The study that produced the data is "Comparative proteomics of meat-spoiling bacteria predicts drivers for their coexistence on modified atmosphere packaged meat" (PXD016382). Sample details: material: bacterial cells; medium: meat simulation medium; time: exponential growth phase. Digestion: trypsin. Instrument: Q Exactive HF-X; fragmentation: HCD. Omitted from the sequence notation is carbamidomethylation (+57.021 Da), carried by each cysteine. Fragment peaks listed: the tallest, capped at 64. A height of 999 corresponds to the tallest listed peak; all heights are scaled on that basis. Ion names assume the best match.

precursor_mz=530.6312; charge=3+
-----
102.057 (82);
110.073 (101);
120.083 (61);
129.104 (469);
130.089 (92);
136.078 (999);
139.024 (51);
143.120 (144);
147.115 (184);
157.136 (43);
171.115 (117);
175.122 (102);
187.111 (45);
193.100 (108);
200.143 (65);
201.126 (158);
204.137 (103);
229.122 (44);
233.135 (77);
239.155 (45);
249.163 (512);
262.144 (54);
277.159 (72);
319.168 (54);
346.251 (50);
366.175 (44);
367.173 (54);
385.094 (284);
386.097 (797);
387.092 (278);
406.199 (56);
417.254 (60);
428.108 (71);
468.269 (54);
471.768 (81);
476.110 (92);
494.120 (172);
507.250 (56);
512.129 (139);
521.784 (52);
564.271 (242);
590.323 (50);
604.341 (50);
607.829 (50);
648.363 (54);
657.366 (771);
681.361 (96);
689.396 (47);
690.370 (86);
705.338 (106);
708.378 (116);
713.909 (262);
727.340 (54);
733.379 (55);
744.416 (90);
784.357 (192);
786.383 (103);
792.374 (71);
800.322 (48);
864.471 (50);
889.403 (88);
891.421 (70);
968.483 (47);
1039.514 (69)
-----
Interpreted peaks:
| m/z | ion |
|---|---|
| 147.115 | y1 |
| 346.251 | y3 |
| 604.341 | y5 |
| 733.379 | y6 |
| 607.829 | y10²⁺ |
| 657.366 | y11²⁺ |
| 713.909 | y12²⁺ |
| 277.159 | b2 |
| 744.416 | b6 |
| 129.104 | y1-H2O |
| 130.089 | y1-NH3 |
| 648.363 | y11-H2O²⁺ |
| 249.163 | a2 |
| 102.057 | Imm-E |
| 136.078 | Imm-Y |
Proposed sequence: YIVRPDIEEEAKK
ID confidence: 99%
Also possible: none close
Molecular formula: C71H116N18O23 | Calculated mass: 1588.8461 Da | Mass error: +16.1 ppm | Share of listed intensity explained: 42% | Bond coverage: 8 of 12 | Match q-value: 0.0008 | Source protein: Small ribosomal subunit protein bS6 (rpsF, A0A1D2L7S2) | Location: 8-20 | Taxon: Brochothrix thermosphacta | Precursor neutral mass: 1588.872 Da | Specificity: one end was not made by the enzyme | Stretches of unproven order: R4-D6, A11-K12